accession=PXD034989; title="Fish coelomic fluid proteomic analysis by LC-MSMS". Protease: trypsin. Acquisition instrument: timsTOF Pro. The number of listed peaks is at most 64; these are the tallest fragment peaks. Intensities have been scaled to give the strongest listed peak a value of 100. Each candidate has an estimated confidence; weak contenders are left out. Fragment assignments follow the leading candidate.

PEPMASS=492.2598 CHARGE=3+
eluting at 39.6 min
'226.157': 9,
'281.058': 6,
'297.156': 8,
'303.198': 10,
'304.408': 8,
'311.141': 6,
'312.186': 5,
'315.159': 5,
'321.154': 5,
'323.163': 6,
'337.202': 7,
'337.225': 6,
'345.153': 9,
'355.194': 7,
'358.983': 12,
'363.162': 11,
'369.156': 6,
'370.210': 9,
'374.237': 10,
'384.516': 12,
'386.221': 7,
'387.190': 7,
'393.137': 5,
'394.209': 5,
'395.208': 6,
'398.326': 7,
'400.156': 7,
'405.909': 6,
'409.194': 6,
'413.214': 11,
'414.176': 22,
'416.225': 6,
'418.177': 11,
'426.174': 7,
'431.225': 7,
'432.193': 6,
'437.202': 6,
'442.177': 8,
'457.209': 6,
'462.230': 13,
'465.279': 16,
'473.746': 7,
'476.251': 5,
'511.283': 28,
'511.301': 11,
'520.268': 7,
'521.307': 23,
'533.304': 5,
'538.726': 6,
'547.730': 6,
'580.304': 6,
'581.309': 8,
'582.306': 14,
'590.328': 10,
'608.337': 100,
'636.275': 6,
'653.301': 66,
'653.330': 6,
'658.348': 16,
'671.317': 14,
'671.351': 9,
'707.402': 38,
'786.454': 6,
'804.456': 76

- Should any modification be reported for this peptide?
  Yes; carbamidomethylation on C6.

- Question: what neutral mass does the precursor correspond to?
  1473.758 Da, obtained as 3 × (m/z − 1.00728).

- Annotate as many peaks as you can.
  303.198 y(3) | 355.194 b(3) | 363.162 int SFAG | 374.237 y(4) | 394.209 b(4)-H2O | 414.176 int PGVC[Carbamidomethyl] | 431.225 int PVSF | 473.746 y(9)-H2O++ | 511.283 b(5) | 521.307 y(5) | 590.328 y(6)-H2O | 608.337 y(6) | 653.301 b(6)-H2O | 671.317 b(6) | 707.402 y(7) | 786.454 y(8)-H2O | 804.456 y(8)

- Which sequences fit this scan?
  EKPGVC[Carbamidomethyl]PVSFAGVK (99%)

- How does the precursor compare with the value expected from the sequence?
  The m/z should be 492.2623 in theory, so the error is -5.0 ppm.